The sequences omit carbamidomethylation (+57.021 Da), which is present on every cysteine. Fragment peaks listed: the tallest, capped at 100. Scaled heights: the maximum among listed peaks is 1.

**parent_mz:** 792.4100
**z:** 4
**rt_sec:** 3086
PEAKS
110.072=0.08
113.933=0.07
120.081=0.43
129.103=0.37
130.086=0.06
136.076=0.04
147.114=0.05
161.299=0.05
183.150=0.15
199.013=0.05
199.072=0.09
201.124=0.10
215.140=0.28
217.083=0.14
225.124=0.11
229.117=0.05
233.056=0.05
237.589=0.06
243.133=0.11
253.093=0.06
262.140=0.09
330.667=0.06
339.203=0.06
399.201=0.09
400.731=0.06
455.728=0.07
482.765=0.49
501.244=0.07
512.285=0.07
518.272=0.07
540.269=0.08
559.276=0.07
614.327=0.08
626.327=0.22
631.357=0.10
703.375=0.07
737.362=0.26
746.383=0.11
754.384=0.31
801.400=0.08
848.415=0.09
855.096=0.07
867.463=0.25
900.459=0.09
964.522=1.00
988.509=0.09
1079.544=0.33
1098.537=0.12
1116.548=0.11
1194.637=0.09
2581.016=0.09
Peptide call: ELSEVKDSLDIEVKQNFIDPLQNLHDK [very likely]
Mods: none
Precursor mass error: -2.7 ppm
Protein's organism: Homo sapiens
Annotation:
y1: 147.114
y2: 262.140
y3: 399.201
y4: 512.285
y5: 626.327
y6: 754.384
y7: 867.463
y8: 964.522
y8(2+): 482.765
y9: 1079.544
y9(2+): 540.269
b2: 243.133
b7: 801.400
b10: 1116.548
y1-18: 129.103
y1-17: 130.086
y6-17: 737.362
b2-18: 225.124
b10-18: 1098.537
a2: 215.140
int SE-18: 199.072
int LS: 201.124
int SE: 217.083
int EV: 229.117
int HD: 253.093
int PLQ: 339.203
int KQNF: 518.272
Imm-H: 110.072
Imm-F: 120.081

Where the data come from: Sampled organism(s): Homo sapiens. The proteins had been digested by trypsin. Fragmentation was done with HCD.